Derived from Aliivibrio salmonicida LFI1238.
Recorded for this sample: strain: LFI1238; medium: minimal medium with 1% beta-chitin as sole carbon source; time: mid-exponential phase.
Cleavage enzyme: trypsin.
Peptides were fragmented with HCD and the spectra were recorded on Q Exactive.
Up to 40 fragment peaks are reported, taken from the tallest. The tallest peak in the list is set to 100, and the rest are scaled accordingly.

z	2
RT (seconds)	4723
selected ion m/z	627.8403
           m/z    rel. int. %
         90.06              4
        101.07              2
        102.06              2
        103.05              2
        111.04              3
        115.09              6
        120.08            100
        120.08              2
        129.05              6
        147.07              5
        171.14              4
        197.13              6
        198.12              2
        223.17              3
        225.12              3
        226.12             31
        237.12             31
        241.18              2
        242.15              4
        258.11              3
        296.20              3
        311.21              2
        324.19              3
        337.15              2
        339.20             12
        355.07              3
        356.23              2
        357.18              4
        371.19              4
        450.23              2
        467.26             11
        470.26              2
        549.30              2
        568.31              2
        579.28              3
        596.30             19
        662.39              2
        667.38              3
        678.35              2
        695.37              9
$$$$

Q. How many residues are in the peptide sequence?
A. Its length is 11 residues.

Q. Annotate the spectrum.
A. y1 +A at 90.06, y2 +F at 237.12, b2 +[Gln->pyro-Glu]-QI at 225.12, b3 +V at 324.19, b5 +PQ at 549.30, b6 +L at 662.39, a2 at 197.13, a3 at 296.20, int PQ-CO at 198.12, int PQ at 226.12, int QL at 242.15, int QE at 258.11, int PQL at 339.20, int QEV at 357.18, int LQE at 371.19, int PQLQ at 467.26, int LQEV at 470.26, int PQLQE at 596.30, int PQLQEV at 695.37, immonium Q at 101.07, immonium E at 102.06, immonium F at 120.08

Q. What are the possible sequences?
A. [Gln->pyro-Glu]-QIVPQLQEVFA
Reliability: 99%
Other possibilities: -

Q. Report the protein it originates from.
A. inorganic diphosphatase (ppaC, B6ES08), residues 296 to 306.

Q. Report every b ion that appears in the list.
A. b2, b3, b5 and b6.